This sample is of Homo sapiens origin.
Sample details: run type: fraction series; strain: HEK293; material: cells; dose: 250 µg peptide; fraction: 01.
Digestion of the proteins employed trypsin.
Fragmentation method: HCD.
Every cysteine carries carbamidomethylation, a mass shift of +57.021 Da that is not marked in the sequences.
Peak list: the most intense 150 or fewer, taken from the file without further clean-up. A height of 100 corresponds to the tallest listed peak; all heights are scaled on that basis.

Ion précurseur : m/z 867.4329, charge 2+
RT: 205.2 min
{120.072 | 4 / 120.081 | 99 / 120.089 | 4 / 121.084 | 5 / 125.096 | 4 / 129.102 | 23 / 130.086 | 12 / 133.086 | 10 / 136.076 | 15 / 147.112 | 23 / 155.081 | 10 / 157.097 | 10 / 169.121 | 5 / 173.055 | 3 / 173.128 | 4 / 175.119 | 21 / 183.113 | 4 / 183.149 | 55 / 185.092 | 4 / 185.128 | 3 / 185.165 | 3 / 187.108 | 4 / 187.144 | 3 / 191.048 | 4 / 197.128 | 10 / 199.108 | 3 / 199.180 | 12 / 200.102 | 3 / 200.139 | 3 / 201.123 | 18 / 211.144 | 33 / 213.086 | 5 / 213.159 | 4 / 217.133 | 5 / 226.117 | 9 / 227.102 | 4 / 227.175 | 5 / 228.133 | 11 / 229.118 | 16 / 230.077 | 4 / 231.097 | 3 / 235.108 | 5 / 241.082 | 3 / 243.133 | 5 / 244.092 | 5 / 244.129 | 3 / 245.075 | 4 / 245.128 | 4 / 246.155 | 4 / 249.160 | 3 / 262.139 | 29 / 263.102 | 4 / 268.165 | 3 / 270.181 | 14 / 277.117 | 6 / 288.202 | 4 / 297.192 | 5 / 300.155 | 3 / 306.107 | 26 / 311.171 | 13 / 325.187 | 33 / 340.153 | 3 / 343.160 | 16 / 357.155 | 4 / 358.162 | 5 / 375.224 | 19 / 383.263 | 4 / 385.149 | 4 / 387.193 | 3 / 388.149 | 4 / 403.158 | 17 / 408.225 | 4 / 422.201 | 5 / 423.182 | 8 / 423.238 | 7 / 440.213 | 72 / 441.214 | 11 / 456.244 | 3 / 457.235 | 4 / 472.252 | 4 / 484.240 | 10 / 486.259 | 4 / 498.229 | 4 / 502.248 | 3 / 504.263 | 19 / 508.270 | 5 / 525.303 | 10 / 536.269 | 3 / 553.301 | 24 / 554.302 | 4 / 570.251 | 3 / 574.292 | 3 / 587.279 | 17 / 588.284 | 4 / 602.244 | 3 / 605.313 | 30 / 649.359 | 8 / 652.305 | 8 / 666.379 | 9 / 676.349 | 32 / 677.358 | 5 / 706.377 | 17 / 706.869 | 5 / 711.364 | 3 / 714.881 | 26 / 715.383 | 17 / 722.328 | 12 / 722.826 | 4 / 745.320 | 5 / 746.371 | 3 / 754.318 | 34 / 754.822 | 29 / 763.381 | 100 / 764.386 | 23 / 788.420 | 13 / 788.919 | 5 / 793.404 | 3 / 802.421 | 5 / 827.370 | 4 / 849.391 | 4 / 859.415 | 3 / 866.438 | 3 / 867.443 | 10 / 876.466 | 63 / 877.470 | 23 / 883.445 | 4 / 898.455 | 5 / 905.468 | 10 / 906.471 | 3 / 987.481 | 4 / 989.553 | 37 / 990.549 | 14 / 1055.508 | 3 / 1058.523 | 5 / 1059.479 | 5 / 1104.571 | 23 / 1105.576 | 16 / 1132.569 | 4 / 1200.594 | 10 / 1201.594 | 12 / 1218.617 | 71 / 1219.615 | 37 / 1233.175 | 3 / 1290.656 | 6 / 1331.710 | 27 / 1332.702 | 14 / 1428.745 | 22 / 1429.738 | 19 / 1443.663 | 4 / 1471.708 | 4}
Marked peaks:
- Imm-F, 120.081
- Imm-F isotope, 121.084
- y1-H2O, 129.102
- y1-NH3, 130.086
- y1, 147.112
- internal-LS-CO, 173.128
- internal-LS-H2O, 183.113
- internal-PL-CO, 183.149
- internal-LL-CO, 199.180
- internal-LN-CO, 200.139
- internal-LS, 201.123
- internal-PL, 211.144
- internal-TE-H2O, 213.086
- internal-FP-CO, 217.133
- internal-LL, 227.175
- internal-LN, 228.133
- internal-DL, 229.118
- internal-ND, 230.077
- internal-TE, 231.097
- internal-EL, 243.133
- y2-H2O, 244.129
- internal-FP, 245.128
- y2, 262.139
- b2, 306.107
- internal-PLN, 325.187
- internal-LND, 343.160
- internal-ELD, 358.162
- y3, 375.224
- b3-H2O, 385.149
- b3, 403.158
- internal-PLND, 440.213
- internal-PLND isotope, 441.214
- internal-LNDL, 456.244
- internal-FPLN, 472.252
- y4-H2O, 486.259
- b4-H2O, 498.229
- y4, 504.263
- internal-PLNDL, 553.301
- internal-PLNDL isotope, 554.302
- y5, 605.313
- internal-PLNDLL, 666.379
- y6, 676.349
- y6 isotope, 677.358
- y13-NH3++, 706.377
- y13++, 714.881
- y13++ isotope, 715.383
- b6, 745.320
- y7, 763.381
- y7 isotope, 764.386
- y14++, 788.420
- y14++ isotope, 788.919
- y8, 876.466
- y8 isotope, 877.470
- y9, 989.553
- y9 isotope, 990.549
- b9, 1058.523
- y10, 1104.571
- y10 isotope, 1105.576
- y11-H2O, 1200.594
- y11-NH3, 1201.594
- y11, 1218.617
- y11 isotope, 1219.615
- y12, 1331.710
- y13, 1428.745
- y13 isotope, 1429.738
Leading candidate: (carb)-DFPLNDLLSATELDK (confidence 99%)
PTMs: carbamylation on the N-terminus
Backbone bonds with an ion: 14 of 14
Protein: Cytoplasmic dynein 1 heavy chain 1 (DYNC1H1, Q14204)
Residues: 338-352
Precursor neutral mass: 1732.851 Da
Order not fixed by the main ion series: none